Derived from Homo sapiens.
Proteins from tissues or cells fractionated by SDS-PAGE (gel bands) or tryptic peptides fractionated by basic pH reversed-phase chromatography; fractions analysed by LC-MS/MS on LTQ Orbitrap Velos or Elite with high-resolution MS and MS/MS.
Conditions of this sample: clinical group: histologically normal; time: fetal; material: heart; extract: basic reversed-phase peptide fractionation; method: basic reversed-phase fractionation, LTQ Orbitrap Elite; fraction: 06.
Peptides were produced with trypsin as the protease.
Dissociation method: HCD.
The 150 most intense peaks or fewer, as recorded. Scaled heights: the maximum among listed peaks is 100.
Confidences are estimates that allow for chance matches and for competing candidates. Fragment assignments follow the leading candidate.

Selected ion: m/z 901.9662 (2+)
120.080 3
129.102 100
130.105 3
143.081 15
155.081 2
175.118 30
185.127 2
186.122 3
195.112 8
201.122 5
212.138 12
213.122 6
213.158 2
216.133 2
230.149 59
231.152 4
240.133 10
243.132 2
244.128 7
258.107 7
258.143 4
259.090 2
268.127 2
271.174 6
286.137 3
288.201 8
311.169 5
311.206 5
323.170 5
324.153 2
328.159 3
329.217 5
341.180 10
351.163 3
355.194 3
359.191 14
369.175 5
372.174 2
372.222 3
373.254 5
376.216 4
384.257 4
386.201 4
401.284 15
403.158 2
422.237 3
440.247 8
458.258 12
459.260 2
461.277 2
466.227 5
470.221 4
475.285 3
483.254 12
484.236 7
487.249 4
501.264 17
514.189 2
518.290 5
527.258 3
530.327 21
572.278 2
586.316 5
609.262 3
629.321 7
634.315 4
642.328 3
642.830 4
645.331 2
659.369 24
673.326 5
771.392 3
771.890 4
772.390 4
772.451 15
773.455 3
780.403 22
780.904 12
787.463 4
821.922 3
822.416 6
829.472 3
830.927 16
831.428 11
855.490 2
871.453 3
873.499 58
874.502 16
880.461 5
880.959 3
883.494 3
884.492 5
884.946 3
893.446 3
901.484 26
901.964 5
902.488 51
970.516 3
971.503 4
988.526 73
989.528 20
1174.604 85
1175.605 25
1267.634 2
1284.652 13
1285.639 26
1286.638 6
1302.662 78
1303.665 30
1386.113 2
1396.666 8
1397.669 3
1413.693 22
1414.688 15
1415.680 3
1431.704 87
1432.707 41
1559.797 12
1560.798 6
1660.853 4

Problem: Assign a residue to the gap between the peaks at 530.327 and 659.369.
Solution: A difference of 129.042 is observed; it matches glutamate (E), residue mass 129.043.

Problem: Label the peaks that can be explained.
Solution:
175.118 y1 +R
288.201 y2 +I
401.284 y3 +L
530.327 y4 +E
659.369 y5 +E
772.451 y6 +I
873.499 y7 +T
988.526 y8 +D
1174.604 y9 +W
1302.662 y10 +Q
1431.704 y11 +E
1559.797 y12 +K
780.403 y12++
1660.853 y13 +T
830.927 y13++
143.081 b1 +[Carbamyl]-V
244.128 b2 +T
372.222 b3 +K
501.264 b4 +E
629.321 b5 +Q
271.174 y2-NH3
384.257 y3-NH3
855.490 y7-H2O
970.516 y8-H2O
971.503 y8-NH3
1284.652 y10-H2O
1285.639 y10-NH3
642.830 y10-H2O++
1413.693 y11-H2O
771.392 y12-H2O++
771.890 y12-NH3++
821.922 y13-H2O++
822.416 y13-NH3++
355.194 b3-NH3
483.254 b4-H2O
484.236 b4-NH3
216.133 a2
893.446 precursor-NH3++
901.964 precursor++
212.138 int. TK-H2O
230.149 int. TK
240.133 int. KE-H2O
243.132 int. IE
258.107 int. EQ
258.143 int. KE
259.090 int. EE
341.180 int. TKE-H2O
359.191 int. TKE
372.174 int. IEE
386.201 int. KEQ
403.158 int. WDT
487.249 int. TKEQ
572.278 int. KEQW
231.152 int. TK isotope
772.390 y12-NH3++ isotope
773.455 y6 isotope
780.904 y12++ isotope
831.428 y13++ isotope
874.502 y7 isotope
989.528 y8 isotope
1175.605 y9 isotope
1286.638 y10-NH3 isotope
1303.665 y10 isotope
1414.688 y11-H2O isotope
1415.680 y11-H2O 2nd isotope
1432.707 y11 isotope
1560.798 y12 isotope

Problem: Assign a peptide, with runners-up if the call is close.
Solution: [Carbamyl]-VTKEQWDTIEELIR
Assignment confidence: very high, 99%